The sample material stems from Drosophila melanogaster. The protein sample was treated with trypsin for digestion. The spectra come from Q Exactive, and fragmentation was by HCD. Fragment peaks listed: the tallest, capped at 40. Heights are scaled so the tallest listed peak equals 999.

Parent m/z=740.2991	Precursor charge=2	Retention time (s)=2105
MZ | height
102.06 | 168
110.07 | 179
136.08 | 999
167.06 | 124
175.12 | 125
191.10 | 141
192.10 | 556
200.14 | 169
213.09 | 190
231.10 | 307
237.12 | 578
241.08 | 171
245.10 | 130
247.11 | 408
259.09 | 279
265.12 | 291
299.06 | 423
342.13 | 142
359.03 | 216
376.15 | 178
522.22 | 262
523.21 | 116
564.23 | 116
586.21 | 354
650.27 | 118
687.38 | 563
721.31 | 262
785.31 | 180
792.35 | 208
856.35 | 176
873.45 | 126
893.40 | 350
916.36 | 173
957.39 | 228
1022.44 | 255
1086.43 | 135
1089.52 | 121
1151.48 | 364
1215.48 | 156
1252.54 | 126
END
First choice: YTEETAAQPM[Oxidation]ETA and a sodium ion in place of a proton (+21.982 Da), position not fixed by the fragments, 0.85
Source protein: GEO07453p1 (RpL26, Q9VVU2)
Protein positions: 137-149
Organism: Drosophila melanogaster
Observed mass: 1478.584 Da
Fragment ions: 102.06 immonium E, 136.08 immonium Y, 191.10 y2, 213.09 int(TE-H2O), 231.10 int(TE), 237.12 a2, 241.08 int(EE-H2O), 245.10 int(PM[Oxidation]), 247.11 b2-H2O, 259.09 int(EE), 265.12 b2, 342.13 y3, 376.15 b3-H2O, 522.22 y5-CH4SO, 586.21 y5, 650.27 y6-CH4SO, 721.31 y7-CH4SO, 785.31 y7, 792.35 y8-CH4SO, 856.35 y8, 893.40 y9-CH4SO, 957.39 y9, 1022.44 y10-CH4SO, 1086.43 y10, 1151.48 y11-CH4SO, 1215.48 y11